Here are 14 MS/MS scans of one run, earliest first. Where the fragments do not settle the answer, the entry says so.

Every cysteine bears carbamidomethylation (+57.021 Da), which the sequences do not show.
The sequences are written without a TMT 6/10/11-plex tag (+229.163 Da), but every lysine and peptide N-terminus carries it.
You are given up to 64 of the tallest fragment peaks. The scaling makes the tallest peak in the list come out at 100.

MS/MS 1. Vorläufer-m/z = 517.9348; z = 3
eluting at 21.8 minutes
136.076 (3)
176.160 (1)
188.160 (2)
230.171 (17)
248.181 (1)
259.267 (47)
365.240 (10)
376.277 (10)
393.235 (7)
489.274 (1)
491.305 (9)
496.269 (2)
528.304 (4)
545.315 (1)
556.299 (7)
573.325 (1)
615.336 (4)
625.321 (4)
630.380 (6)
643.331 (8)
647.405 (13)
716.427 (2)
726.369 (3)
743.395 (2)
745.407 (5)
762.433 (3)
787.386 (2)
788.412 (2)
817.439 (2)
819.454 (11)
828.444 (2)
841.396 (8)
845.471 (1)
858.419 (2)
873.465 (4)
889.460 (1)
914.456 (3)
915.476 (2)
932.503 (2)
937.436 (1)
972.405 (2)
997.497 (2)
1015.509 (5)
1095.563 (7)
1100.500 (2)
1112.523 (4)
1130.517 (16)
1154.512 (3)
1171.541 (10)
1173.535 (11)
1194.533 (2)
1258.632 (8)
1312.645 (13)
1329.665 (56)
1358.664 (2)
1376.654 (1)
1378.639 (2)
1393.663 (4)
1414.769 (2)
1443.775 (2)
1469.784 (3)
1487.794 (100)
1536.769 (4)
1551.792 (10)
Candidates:
#1 YYSM[Oxidation]DRDK, secure, 99%
Intensity explained: 30%; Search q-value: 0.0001
Peak labels: 136.076 is imm. Y, 230.171 is tag ion, 365.240 is a1, 376.277 is y1, 393.235 is b1, 491.305 is y2, 528.304 is a2, 556.299 is b2, 615.336 is a3, 625.321 is b3-H2O, 630.380 is y3-NH3, 643.331 is b3, 647.405 is y3, 726.369 is b4-CH4SO, 745.407 is y4-NH3, 762.433 is y4, 841.396 is b5-CH4SO, 845.471 is y5-CH4SO, 932.503 is y6-CH4SO, 997.497 is b6-CH4SO, 1095.563 is y7-CH4SO, 1112.523 is b7-CH4SO, 1551.792 is p

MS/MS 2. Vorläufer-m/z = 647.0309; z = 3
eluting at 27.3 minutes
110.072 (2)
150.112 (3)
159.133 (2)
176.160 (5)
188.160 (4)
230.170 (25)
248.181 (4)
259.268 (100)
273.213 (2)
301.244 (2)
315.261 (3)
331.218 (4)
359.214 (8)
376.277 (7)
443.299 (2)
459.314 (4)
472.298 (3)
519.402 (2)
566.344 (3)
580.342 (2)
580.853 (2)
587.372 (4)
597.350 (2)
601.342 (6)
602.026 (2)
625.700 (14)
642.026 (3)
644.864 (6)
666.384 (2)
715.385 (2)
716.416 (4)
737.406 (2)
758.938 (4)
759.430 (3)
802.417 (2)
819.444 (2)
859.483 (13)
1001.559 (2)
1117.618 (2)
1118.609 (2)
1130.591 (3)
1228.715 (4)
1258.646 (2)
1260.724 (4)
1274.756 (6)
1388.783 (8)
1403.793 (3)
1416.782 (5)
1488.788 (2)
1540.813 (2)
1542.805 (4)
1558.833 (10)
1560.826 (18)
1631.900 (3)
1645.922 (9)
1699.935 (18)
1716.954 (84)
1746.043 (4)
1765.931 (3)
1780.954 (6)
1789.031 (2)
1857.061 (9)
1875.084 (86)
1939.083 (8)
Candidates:
#1 ELENSKEQM[Oxidation]K, probable, 90%
Intensity explained: 21%; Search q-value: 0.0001
Peak labels: 230.170 is tag ion, 331.218 is a1, 359.214 is b1, 376.277 is y1, 459.314 is y2-CH4SO, 472.298 is b2, 580.342 is b6++, 587.372 is y3-CH4SO, 601.342 is b3, 625.700 is p-CH4SO+++, 644.864 is b7++, 715.385 is b4, 716.416 is y4-CH4SO, 802.417 is b5, 1274.756 is y7-CH4SO, 1388.783 is a8, 1403.793 is y8-CH4SO, 1416.782 is b8, 1939.083 is p

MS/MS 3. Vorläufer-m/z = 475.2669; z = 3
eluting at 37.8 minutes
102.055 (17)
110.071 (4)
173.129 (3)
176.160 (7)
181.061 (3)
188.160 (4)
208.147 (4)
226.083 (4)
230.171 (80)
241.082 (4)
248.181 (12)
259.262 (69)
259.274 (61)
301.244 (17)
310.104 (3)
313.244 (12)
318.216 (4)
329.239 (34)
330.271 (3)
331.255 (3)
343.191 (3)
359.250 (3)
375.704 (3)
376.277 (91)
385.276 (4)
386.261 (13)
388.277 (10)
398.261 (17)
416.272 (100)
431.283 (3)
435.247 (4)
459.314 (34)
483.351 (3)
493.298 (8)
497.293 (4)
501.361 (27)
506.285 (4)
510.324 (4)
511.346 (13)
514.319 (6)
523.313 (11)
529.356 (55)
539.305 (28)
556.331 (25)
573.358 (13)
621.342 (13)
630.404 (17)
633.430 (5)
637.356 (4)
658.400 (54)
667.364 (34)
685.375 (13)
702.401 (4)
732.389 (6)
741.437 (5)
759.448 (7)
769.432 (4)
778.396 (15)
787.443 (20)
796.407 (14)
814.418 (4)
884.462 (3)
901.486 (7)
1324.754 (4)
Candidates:
#1 VSLEENM[Oxidation]K, secure, 99%
Intensity explained: 60%; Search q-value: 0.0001
Peak labels: 102.055 is imm. E, 230.171 is tag ion, 301.244 is a1, 329.239 is b1, 359.250 is y1-NH3, 376.277 is y1, 388.277 is a2, 398.261 is b2-H2O, 416.272 is b2, 459.314 is y2-CH4SO, 501.361 is a3, 506.285 is y2-NH3, 511.346 is b3-H2O, 523.313 is y2, 529.356 is b3, 573.358 is y3-CH4SO, 630.404 is a4, 637.356 is y3, 658.400 is b4, 702.401 is y4-CH4SO, 759.448 is a5, 769.432 is b5-H2O, 787.443 is b5, 884.462 is b6-NH3, 901.486 is b6

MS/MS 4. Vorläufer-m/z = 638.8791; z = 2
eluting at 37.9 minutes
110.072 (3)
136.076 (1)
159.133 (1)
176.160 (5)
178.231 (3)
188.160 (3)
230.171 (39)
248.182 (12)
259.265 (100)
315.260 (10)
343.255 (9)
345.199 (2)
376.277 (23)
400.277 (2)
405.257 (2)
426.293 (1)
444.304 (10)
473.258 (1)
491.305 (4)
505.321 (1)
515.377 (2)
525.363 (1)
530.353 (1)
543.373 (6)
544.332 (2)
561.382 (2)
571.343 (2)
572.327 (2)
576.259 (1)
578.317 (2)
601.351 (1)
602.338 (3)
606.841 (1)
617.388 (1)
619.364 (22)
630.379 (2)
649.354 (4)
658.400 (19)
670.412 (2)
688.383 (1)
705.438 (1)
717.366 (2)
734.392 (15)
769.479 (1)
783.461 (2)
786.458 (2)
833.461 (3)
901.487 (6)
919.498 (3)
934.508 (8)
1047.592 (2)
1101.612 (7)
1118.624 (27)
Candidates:
#1 DAGVITDK, favoured, 80%
Peak labels: 230.171 is tag ion, 345.199 is b1, 376.277 is y1, 473.258 is b3, 491.305 is y2, 544.332 is a4, 572.327 is b4, 705.438 is y4, 786.458 is b6, 901.487 is b7

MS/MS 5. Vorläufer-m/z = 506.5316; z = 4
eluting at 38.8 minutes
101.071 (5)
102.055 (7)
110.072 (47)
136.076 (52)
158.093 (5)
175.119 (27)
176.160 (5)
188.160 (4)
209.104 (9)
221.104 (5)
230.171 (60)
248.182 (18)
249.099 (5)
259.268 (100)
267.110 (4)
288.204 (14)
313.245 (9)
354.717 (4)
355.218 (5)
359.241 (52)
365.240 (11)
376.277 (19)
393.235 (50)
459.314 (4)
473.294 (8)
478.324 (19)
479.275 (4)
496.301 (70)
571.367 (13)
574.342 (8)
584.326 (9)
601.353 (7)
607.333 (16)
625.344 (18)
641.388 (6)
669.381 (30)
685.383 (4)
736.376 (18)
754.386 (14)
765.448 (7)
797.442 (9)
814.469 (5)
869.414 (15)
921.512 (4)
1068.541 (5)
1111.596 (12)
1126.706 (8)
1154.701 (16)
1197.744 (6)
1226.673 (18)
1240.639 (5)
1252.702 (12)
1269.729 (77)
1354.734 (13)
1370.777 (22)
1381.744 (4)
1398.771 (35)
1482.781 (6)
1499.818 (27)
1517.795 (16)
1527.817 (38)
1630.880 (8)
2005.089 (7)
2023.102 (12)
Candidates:
#1 YIYQKDEEHALR, secure, 99%
Intensity explained: 77%; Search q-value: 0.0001
Peak labels: 101.071 is imm. Q, 102.055 is imm. E, 110.072 is imm. H, 136.076 is imm. Y, 158.093 is y1-NH3, 175.119 is y1, 209.104 is internal HA, 230.171 is tag ion, 249.099 is internal EH-H2O, 267.110 is internal EH, 288.204 is y2, 359.241 is y3, 365.240 is a1, 393.235 is b1, 473.294 is internal KD, 478.324 is a2, 479.275 is y4-NH3, 496.301 is y4, 601.353 is internal QKD, 607.333 is y5-H2O, 625.344 is y5, 641.388 is a3, 669.381 is b3, 736.376 is y6-H2O, 754.386 is y6, 797.442 is b4, 869.414 is y7, 1126.706 is a5, 1154.701 is b5, 1226.673 is y8, 1252.702 is b6-NH3, 1269.729 is b6, 1354.734 is y9, 1370.777 is a7, 1381.744 is b7-NH3, 1398.771 is b7, 1499.818 is a8, 1517.795 is y10, 1527.817 is b8, 1630.880 is y11, 2023.102 is p

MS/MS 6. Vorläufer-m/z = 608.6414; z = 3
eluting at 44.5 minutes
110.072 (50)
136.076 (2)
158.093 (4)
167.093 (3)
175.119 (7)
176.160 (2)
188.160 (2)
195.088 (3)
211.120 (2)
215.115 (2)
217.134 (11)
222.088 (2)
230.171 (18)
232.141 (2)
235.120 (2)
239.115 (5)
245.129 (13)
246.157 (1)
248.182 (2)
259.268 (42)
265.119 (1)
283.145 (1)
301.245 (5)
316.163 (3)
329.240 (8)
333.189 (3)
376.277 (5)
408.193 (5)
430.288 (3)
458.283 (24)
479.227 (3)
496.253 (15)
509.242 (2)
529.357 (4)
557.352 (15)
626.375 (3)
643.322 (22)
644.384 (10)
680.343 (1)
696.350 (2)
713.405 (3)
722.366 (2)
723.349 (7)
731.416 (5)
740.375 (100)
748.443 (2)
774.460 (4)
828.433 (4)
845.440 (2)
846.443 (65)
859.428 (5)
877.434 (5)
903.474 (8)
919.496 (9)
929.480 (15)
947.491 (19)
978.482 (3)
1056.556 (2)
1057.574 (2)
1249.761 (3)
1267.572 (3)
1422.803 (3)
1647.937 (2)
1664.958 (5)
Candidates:
#1 VEVSSDTHPFYTGR, secure, 99%
Intensity explained: 83%; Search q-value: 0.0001
Peak labels: 110.072 is imm. H, 136.076 is imm. Y, 158.093 is y1-NH3, 175.119 is y1, 211.120 is internal TH-CO, 215.115 is y2-NH3, 217.134 is internal PF-CO, 230.171 is tag ion, 232.141 is y2, 235.120 is internal HP, 239.115 is internal TH, 245.129 is internal PF, 265.119 is internal YT, 301.245 is a1, 316.163 is y3-NH3, 329.240 is b1, 333.189 is y3, 408.193 is internal PFY, 430.288 is a2, 458.283 is b2, 479.227 is y4-NH3, 496.253 is y4, 509.242 is internal PFYT, 529.357 is a3, 557.352 is b3, 626.375 is b4-H2O, 643.322 is y5, 644.384 is b4, 713.405 is b5-H2O, 722.366 is y6-H2O, 723.349 is y6-NH3, 731.416 is b5, 740.375 is y6, 828.433 is b6-H2O, 846.443 is b6, 859.428 is y7-H2O, 877.434 is y7, 919.496 is a7, 929.480 is b7-H2O, 947.491 is b7, 978.482 is y8, 1267.572 is y11

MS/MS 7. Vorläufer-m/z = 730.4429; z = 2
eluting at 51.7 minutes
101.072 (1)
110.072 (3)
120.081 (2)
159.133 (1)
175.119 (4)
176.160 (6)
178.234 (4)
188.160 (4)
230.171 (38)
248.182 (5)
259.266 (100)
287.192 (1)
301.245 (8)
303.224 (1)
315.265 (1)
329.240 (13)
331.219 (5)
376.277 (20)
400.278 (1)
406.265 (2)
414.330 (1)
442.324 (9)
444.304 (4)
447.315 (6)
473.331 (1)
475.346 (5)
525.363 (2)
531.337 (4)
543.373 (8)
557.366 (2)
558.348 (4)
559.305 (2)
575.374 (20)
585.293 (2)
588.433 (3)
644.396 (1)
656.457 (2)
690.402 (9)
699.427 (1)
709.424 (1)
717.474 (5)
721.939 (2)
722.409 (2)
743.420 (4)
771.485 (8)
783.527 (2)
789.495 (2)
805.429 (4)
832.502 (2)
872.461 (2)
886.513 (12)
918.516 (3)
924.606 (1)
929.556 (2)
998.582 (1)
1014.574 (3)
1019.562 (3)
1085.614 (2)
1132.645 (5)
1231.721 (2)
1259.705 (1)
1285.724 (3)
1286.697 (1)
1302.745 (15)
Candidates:
#1 TLSPDEIVK, secure, 99%
Intensity explained: 25%; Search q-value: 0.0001
Peak labels: 230.171 is tag ion, 303.224 is a1, 331.219 is b1, 376.277 is y1, 444.304 is b2, 475.346 is y2, 531.337 is b3, 588.433 is y3, 717.474 is y4, 721.939 is p-NH3++, 743.420 is b5, 832.502 is y5, 872.461 is b6, 929.556 is y6, 998.582 is y7-H2O
Probably mixed in: VLTIDDQAK (2+), giving 442.324 is b2, 447.315 is y2, 543.373 is b3, 575.374 is y3, 656.457 is b4, 690.402 is y4, 771.485 is b5, 805.429 is y5, 886.513 is b6, 918.516 is y6, 1014.574 is b7, 1019.562 is y7, 1085.614 is b8, 1132.645 is y8

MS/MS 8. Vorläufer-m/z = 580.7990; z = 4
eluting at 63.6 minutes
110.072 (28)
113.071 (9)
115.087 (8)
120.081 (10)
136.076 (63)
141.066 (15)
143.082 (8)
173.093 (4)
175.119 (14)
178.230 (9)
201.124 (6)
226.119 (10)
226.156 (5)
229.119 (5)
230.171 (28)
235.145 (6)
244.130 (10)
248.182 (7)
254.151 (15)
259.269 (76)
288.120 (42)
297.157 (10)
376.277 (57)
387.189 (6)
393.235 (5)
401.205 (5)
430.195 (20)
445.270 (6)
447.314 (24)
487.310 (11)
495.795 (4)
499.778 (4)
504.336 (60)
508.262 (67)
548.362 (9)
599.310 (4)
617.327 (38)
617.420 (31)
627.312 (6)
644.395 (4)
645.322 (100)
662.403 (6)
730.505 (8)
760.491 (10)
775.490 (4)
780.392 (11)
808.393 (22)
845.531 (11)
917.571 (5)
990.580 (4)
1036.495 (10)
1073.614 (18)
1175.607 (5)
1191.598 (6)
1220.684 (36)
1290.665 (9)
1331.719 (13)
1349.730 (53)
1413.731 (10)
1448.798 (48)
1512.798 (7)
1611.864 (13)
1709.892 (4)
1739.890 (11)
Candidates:
#1 YDHYVEFM[Oxidation]TEIKDR, secure, 99%
Intensity explained: 52%; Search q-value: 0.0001
Peak labels: 110.072 is imm. H, 120.081 is imm. F, 136.076 is imm. Y, 175.119 is y1, 230.171 is tag ion, 393.235 is b1, 445.270 is y5++, 495.795 is y6++, 508.262 is b2, 617.327 is a3, 627.312 is b3-H2O, 645.322 is b3, 760.491 is y4, 780.392 is a4, 808.393 is b4, 990.580 is y6, 1036.495 is b6, 1073.614 is y7-CH4SO, 1220.684 is y8-CH4SO, 1349.730 is y9-CH4SO, 1413.731 is y9, 1448.798 is y10-CH4SO, 1512.798 is y10, 1611.864 is y11-CH4SO

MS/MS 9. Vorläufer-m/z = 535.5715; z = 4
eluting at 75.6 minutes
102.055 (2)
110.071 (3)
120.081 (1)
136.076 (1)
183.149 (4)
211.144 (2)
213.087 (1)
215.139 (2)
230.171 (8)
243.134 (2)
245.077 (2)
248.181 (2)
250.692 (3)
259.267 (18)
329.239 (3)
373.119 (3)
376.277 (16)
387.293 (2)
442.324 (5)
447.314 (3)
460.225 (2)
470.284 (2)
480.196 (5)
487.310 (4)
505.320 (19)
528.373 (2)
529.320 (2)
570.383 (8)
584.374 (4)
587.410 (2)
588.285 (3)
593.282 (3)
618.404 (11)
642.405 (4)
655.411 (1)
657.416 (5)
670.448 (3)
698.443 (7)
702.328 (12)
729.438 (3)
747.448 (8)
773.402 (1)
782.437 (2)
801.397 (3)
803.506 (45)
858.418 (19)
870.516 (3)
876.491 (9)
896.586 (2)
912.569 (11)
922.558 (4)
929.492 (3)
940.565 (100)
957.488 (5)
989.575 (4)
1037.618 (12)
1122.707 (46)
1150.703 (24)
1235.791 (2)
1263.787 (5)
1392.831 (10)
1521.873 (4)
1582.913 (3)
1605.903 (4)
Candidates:
#1 TKDHPLIEELEK, secure, 99%
Intensity explained: 71%; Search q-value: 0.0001
Peak labels: 102.055 is imm. E, 110.071 is imm. H, 183.149 is internal PL-CO, 211.144 is internal PL, 215.139 is internal IE-CO, 230.171 is tag ion, 243.134 is internal IE, 376.277 is y1, 487.310 is y2-H2O, 505.320 is y2, 618.404 is y3, 729.438 is y4-H2O, 747.448 is y4, 803.506 is b3, 876.491 is y5, 912.569 is a4, 922.558 is b4-H2O, 940.565 is b4, 989.575 is y6, 1037.618 is b5, 1122.707 is a6, 1150.703 is b6, 1235.791 is a7, 1263.787 is b7, 1392.831 is b8, 1521.873 is b9

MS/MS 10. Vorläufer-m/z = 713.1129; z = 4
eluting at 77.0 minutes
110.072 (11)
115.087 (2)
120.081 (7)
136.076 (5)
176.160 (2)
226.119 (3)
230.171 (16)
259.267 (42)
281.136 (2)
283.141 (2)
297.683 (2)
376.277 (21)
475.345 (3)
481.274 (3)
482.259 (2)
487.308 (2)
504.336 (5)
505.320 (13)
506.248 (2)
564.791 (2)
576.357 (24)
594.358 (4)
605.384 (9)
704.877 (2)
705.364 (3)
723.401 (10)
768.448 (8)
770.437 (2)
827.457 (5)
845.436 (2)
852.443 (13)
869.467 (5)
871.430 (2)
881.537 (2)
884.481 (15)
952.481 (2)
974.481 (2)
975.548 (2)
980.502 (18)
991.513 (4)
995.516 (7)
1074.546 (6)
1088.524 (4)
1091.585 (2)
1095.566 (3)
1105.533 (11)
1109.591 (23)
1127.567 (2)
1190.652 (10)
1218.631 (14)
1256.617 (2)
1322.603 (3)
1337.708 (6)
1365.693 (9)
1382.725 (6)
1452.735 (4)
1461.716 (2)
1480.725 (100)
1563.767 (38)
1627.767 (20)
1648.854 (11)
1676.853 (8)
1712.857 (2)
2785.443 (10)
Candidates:
#1 FAEREENLFDM[Oxidation]IPQGGGHAEK, secure, 99%
Intensity explained: 62%; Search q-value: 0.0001
Peak labels: 110.072 is imm. H, 120.081 is imm. F, 226.119 is internal PQ, 230.171 is tag ion, 283.141 is internal PQG, 376.277 is y1, 487.308 is y2-H2O, 505.320 is y2, 576.357 is y3, 770.437 is y5, 827.457 is y6, 845.436 is b5-NH3, 884.481 is y7, 974.481 is b6-NH3, 991.513 is b6, 995.516 is y8-NH3, 1088.524 is b7-NH3, 1091.585 is y9-H2O, 1109.591 is y9, 1218.631 is b8, 1337.708 is a9, 1365.693 is b9, 1452.735 is a10, 1480.725 is b10, 1563.767 is b11-CH4SO, 1627.767 is b11, 1676.853 is b12-CH4SO

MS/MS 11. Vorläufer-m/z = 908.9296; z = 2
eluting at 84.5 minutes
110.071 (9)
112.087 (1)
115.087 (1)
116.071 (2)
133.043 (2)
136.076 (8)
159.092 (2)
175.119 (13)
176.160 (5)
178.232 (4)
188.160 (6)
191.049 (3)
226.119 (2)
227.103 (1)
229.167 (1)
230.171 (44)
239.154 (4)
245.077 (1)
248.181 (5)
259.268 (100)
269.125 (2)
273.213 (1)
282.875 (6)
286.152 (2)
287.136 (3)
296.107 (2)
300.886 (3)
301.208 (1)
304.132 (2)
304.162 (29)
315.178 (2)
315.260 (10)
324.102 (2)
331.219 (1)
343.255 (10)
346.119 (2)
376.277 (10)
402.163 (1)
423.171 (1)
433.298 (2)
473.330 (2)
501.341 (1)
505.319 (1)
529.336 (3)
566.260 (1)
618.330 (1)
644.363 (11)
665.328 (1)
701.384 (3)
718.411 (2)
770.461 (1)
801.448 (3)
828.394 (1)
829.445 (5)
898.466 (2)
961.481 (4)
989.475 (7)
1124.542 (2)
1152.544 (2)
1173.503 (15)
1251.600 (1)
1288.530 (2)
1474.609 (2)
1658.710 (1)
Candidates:
#1 LWDGQCYVFDER, secure, 99%
Intensity explained: 50%; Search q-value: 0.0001
Peak labels: 112.087 is imm. R-NH3, 133.043 is imm. C(cam), 136.076 is imm. Y, 159.092 is imm. W, 175.119 is y1, 230.171 is tag ion, 286.152 is y2-H2O, 287.136 is y2-NH3, 304.162 is y2, 315.260 is a1, 343.255 is b1, 346.119 is internal GQC, 402.163 is y3-NH3, 423.171 is internal CYV, 501.341 is a2, 529.336 is b2, 566.260 is y4, 644.363 is b3, 665.328 is y5, 701.384 is b4, 801.448 is a5, 828.394 is y6, 829.445 is b5, 961.481 is a6, 989.475 is b6, 1124.542 is a7, 1152.544 is b7, 1173.503 is y9, 1251.600 is b8, 1288.530 is y10, 1474.609 is y11

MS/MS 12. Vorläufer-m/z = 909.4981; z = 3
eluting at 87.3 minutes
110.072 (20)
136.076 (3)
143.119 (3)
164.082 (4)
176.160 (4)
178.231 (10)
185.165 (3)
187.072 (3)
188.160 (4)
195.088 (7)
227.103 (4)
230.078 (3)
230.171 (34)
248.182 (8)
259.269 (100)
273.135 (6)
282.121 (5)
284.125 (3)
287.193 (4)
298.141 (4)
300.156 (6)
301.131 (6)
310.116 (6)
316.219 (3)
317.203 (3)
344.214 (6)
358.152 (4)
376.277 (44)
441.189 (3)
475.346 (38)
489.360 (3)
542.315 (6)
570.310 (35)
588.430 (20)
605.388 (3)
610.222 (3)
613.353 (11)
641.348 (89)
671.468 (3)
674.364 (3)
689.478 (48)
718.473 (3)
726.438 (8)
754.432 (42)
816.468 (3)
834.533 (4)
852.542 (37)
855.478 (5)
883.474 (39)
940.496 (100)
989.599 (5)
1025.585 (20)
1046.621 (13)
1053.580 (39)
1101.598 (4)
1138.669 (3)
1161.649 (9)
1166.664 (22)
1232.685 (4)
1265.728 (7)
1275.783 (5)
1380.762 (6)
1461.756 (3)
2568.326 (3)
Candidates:
#1 GGPEAIEGILVDNADGHYTIVK, secure, 99%
Intensity explained: 82%; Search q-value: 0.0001
Peak labels: 110.072 is imm. H, 136.076 is imm. Y, 187.072 is internal EG, 195.088 is internal GH, 227.103 is internal PE, 230.078 is internal DN, 230.171 is tag ion, 273.135 is internal HY-CO, 284.125 is internal GPE, 287.193 is b1, 298.141 is internal PEA, 300.156 is internal IEG, 301.131 is internal HY, 310.116 is internal DGH, 316.219 is a2, 344.214 is b2, 358.152 is internal GHY, 376.277 is y1, 475.346 is y2, 542.315 is a4, 570.310 is b4, 588.430 is y3, 613.353 is a5, 641.348 is b5, 671.468 is y4-H2O, 689.478 is y4, 726.438 is a6, 754.432 is b6, 834.533 is y5-H2O, 852.542 is y5, 855.478 is a7, 883.474 is b7, 940.496 is b8, 989.599 is y6, 1025.585 is a9, 1046.621 is y7, 1053.580 is b9, 1138.669 is a10, 1161.649 is y8, 1166.664 is b10, 1232.685 is y9, 1265.728 is b11, 1380.762 is b12, 1461.756 is y11

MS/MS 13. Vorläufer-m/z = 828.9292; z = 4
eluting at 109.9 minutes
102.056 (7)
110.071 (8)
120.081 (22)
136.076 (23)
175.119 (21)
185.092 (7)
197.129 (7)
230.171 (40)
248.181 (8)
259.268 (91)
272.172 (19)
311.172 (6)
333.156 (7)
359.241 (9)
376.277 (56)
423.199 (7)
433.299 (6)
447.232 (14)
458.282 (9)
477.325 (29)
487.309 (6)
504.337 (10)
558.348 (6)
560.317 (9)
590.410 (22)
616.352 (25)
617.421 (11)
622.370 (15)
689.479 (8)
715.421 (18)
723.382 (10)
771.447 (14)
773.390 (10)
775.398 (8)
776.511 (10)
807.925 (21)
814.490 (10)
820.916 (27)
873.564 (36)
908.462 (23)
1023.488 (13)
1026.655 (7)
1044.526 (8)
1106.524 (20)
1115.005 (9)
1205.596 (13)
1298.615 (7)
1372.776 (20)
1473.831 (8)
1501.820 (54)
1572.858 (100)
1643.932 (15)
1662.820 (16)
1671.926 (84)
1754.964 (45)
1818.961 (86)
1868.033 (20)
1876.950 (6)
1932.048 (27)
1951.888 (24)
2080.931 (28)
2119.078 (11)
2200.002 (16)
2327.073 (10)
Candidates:
#1 IDGEEIKEEAVM[Oxidation]LLVM[Oxidation]NGQYIGTNR, probable, 90%
Intensity explained: 49%; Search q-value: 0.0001
Peak labels: 102.056 is imm. E, 136.076 is imm. Y, 175.119 is y1, 230.171 is tag ion, 447.232 is y4, 458.282 is b2, 487.309 is a3, 560.317 is y5, 616.352 is internal KEE, 622.370 is b7++, 723.382 is y6, 773.390 is b5, 908.462 is y8, 1372.776 is b8, 1473.831 is a9, 1501.820 is b9, 1572.858 is b10, 1643.932 is a11, 1671.926 is b11, 1754.964 is b12-CH4SO, 1818.961 is b12, 1932.048 is b13

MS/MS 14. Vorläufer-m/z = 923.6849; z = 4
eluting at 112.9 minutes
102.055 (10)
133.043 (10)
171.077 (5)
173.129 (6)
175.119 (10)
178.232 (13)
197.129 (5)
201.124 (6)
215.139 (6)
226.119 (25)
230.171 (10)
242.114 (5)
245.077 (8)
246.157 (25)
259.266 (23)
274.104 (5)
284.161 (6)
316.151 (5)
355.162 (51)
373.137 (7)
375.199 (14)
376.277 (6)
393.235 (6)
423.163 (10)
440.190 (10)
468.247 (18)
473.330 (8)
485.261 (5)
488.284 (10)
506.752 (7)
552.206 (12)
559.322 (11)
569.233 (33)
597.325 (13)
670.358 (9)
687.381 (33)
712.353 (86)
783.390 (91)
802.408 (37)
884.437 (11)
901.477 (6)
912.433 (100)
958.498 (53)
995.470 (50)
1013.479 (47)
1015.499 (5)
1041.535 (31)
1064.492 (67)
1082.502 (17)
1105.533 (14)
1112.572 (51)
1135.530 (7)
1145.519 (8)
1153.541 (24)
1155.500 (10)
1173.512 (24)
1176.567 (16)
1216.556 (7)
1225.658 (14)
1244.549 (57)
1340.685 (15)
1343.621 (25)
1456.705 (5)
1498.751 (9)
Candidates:
#1 YGFDAETCAVLTSIDEQSADIAM[Oxidation]GVDQALEAR, secure, 99%
Intensity explained: 73%; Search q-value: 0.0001
Peak labels: 102.055 is imm. E, 133.043 is imm. C(cam), 173.129 is internal SI-CO, 175.119 is y1, 197.129 is internal LT-H2O, 201.124 is internal SI, 215.139 is internal LT, 230.171 is tag ion, 245.077 is internal DE, 246.157 is y2, 274.104 is internal SAD, 316.151 is internal SID, 373.137 is internal DEQ, 375.199 is y3, 393.235 is b1, 488.284 is y4, 559.322 is y5, 597.325 is b3, 670.358 is y6-NH3, 687.381 is y6, 712.353 is b4, 783.390 is b5, 802.408 is y7, 884.437 is a6, 901.477 is y8, 912.433 is b6, 958.498 is y9, 995.470 is b7-H2O, 1013.479 is b7, 1041.535 is y10-CH4SO, 1105.533 is y10, 1112.572 is y11-CH4SO, 1145.519 is a8, 1155.500 is b8-H2O, 1173.512 is b8, 1176.567 is y11, 1216.556 is a9, 1225.658 is y12-CH4SO, 1244.549 is b9, 1340.685 is y13-CH4SO, 1343.621 is b10, 1456.705 is b11, 1498.751 is y15-CH4SO

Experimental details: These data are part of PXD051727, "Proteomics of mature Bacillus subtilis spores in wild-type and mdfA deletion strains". The sample material stems from Bacillus subtilis PY79. Recorded for this sample: strain: PY79; material: mature spores; extract: high pH reversed-phase peptide fraction; fraction: 3. The protein sample was treated with trypsin for digestion. Which instrument? Orbitrap Fusion.